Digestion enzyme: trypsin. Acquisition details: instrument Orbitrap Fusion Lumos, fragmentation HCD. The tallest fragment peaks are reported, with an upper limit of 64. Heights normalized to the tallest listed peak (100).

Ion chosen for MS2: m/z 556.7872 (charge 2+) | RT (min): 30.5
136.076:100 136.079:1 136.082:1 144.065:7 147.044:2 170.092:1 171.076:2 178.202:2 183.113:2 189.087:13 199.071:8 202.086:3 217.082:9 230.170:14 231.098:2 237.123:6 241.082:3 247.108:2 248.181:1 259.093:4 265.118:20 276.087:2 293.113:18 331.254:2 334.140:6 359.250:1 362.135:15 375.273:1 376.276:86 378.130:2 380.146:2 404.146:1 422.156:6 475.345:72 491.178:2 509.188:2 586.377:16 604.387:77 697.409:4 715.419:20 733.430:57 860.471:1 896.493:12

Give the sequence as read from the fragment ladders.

The precursor m/z of 556.7872 at charge 2+ translates to a neutral mass of 1111.560 Da.

Stepping through the y ions from the C-terminus, beginning from water plus a proton (19.018):
y1 376.276: +357.258 = K(+229.16)
y2 475.345: +99.069 = V
y3 604.387: +129.042 = E
y4 733.430: +129.043 = E
y5 896.493: +163.063 = Y
Step from the final y ion to the whole peptide (MH+): 216.07 = a gap consistent with D + T, or E + S

From the N-terminus, the b series, with one proton (1.007) as its origin:
b2 217.082: +216.075 = a gap consistent with D + T, or E + S
b3 380.146: +163.064 = Y
b4 509.188: +129.042 = E
Difference between MH+ less water and the last b ion: 585.37 = a gap of unknown composition

The steps fix (216.075 Da)YEEVK(+229.16), where a mass stands for residues that they leave open.

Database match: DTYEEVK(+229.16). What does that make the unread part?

DT accounts for the 216.075 gap (calc. 216.075).
The peptide's calculated mass is 1111.560 Da.

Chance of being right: 98%
Matched peaks: [(136.08, "imm(Y)"), (189.09, "a2"), (199.07, "b2-H2O"), (217.08, "b2"), (230.17, "cleaved tag"), (231.10, "int. EE-CO"), (237.12, "int. TY-CO"), (241.08, "int. EE-H2O"), (247.11, "int. TY-H2O"), (259.09, "int. EE"), (265.12, "int. TY"), (293.11, "int. YE"), (359.25, "y1-NH3"), (362.14, "b3-H2O"), (376.28, "y1"), (380.15, "b3"), (404.15, "int. YEE-H2O"), (422.16, "int. YEE"), (475.35, "y2"), (491.18, "b4-H2O"), (509.19, "b4"), (586.38, "y3-H2O"), (604.39, "y3"), (715.42, "y4-H2O"), (733.43, "y4"), (896.49, "y5")]